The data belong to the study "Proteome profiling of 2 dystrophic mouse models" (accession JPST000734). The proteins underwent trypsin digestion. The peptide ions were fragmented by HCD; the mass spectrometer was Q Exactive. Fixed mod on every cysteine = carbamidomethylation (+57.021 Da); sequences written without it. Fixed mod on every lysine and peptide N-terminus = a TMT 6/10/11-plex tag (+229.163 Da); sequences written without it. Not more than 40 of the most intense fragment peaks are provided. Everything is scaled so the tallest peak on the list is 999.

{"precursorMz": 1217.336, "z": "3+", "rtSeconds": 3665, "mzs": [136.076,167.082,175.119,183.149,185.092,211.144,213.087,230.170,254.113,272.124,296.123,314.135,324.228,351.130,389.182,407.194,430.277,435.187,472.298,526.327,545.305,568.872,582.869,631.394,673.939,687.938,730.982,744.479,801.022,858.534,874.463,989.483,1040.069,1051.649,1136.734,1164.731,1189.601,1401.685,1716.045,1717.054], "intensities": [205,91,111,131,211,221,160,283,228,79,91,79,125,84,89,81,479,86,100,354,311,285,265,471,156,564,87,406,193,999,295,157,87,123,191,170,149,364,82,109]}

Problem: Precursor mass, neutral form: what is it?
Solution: Neutral mass: 3648.986 Da; formula: (m/z − 1.00728) × 3.

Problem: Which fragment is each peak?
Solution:
ion	m/z
y1	175.119
y4	430.277
y5	545.305
y8	874.463
y9	989.483
y11	1189.601
y13	1401.685
b2	472.298
b7	1051.649
b7^2+	526.327
b8	1164.731
b8^2+	582.869
b9^2+	631.394
b10^2+	687.938
b11^2+	744.479
b12^2+	801.022
b13^2+	858.534
a8	1136.734
int. PS-H2O	167.082
int. PL-CO	183.149
int. PS	185.092
int. PL	211.144
int. DP	213.087
int. PSS-H2O	254.113
int. PSS	272.124
int. PDT-H2O	296.123
int. PDT	314.135
int. LPL	324.228
int. PSSY	435.187
immonium Y	136.076
intact tag	230.170

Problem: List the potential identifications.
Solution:
* LERPLVNLPLLLDPSSYVPDTVDLTDDALAR 99%

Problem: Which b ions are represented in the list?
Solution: b2, b7, b8, b9, b10, b11, b12 and b13.

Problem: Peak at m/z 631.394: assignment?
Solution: That's b9^2+ at m/z 631.394, in other words the first 9 residues (LERPLVNLP), charge 2+.

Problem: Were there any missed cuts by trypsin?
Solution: It has none.